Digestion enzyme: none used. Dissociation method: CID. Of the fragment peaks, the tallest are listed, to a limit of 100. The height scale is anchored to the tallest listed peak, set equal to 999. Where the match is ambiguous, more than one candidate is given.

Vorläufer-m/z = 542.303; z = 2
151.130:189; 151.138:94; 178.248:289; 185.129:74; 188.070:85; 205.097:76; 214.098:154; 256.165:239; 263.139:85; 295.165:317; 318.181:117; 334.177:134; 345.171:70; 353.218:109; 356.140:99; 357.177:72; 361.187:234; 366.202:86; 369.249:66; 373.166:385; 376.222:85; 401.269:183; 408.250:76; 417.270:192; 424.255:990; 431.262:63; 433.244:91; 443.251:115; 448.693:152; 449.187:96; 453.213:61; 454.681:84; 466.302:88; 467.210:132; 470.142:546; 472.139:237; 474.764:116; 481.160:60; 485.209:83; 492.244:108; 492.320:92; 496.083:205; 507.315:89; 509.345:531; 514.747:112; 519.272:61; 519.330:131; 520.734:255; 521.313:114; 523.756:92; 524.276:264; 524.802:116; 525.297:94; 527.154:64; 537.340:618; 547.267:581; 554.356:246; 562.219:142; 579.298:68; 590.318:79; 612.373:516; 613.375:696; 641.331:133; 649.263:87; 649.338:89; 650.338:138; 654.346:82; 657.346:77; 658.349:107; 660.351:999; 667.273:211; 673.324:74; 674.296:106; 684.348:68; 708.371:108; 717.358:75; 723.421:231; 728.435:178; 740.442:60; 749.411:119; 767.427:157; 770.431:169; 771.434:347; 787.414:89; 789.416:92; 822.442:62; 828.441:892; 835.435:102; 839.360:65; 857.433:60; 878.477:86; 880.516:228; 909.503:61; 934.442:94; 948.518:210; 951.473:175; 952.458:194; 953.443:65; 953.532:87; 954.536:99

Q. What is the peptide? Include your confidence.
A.
1. ALAPALWWGV 99%

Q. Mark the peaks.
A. b2 (185.13); b3 (256.17); b4 (353.22); y3 (361.19); b5 (424.26); a6 (509.35); b6-H2O (519.33); b6 (537.34); y4 (547.27); y5 (660.35); b7 (723.42); y7 (828.44); b8 (909.50); b9-H2O (948.52)
Likely co-fragmented peptide: NEIPSLILW (2+), giving y1 (205.10); y2 (318.18); b3 (357.18); y3 (431.26); b6 (654.35); y6 (728.44); b7 (767.43); b8 (880.52)